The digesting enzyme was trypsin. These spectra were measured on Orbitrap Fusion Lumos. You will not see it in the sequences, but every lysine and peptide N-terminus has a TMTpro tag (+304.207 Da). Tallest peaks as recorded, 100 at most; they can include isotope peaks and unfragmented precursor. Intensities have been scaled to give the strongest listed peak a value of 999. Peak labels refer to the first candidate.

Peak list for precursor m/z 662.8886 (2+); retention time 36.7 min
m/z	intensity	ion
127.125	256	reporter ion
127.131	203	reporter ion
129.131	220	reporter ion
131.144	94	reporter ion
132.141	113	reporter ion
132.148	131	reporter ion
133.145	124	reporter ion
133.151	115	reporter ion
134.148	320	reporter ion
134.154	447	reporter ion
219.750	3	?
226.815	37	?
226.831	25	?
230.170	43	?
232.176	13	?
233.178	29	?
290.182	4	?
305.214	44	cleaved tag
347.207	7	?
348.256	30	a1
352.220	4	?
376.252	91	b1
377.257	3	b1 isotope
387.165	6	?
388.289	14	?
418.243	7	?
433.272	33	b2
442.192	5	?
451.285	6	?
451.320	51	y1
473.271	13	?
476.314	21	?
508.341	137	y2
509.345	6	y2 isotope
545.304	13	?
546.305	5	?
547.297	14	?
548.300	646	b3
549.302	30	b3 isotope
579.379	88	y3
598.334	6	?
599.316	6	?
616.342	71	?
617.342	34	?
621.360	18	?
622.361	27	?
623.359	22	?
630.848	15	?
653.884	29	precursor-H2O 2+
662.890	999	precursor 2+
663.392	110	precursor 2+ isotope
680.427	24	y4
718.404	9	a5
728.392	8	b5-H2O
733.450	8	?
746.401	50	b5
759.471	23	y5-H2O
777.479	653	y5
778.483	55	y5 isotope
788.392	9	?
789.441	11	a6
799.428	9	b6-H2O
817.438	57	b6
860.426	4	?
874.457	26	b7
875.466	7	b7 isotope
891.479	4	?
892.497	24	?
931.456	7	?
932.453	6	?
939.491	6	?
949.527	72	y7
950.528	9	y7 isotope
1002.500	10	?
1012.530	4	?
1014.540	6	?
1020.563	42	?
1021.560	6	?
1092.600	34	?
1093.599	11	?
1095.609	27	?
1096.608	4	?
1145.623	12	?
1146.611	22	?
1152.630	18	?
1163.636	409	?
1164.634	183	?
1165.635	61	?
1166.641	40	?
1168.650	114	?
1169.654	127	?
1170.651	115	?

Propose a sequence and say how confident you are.
AGDPTAGK (confidence 99%)

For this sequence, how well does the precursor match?
The theoretical value, m/z 662.8895, yields a relative error of -1.3 ppm.

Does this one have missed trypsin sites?
None were missed.

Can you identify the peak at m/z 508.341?
The m/z 508.341 peak is y2, meaning the last 2 residues (GK), charge 1+.

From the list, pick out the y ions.
y1, y2, y3, y4, y5 and y7.